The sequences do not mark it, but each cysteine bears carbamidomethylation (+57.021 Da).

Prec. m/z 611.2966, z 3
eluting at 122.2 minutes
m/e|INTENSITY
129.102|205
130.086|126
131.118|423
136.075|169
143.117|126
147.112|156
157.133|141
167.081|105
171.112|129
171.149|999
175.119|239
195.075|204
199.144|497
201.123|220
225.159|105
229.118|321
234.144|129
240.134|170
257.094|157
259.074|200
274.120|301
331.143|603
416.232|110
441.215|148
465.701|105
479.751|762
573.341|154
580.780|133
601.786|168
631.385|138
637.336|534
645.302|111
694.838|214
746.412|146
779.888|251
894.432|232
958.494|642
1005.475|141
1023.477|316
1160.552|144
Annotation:
y1 175.119
y5 631.385
y6 746.412
y8 958.494
y8++ 479.751
y10 1160.552
y10++ 580.780
y11++ 645.302
y12++ 694.838
y14++ 779.888
b2 274.120
b3 331.143
Match: LCGLVESDPDDQSLKR
Chance of being right: 0.90
Theoretical neutral mass: 1830.8782 Da | Intensity explained: 36% | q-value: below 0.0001 | Protein: FERM domain-containing protein (TRIADDRAFT_19795, B3RHY4) | Precursor neutral mass: 1830.868 Da | Order not fixed by the main ion series: L1-C2, S7-D8, P9-D10, Q12-K15

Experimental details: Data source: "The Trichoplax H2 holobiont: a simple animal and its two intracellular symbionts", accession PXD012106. Organism of origin: Trichoplax sp. H2. Conditions of this sample: material: whole animals. Peptides were produced with trypsin as the protease. Instrument: Q Exactive (fragmentation by HCD).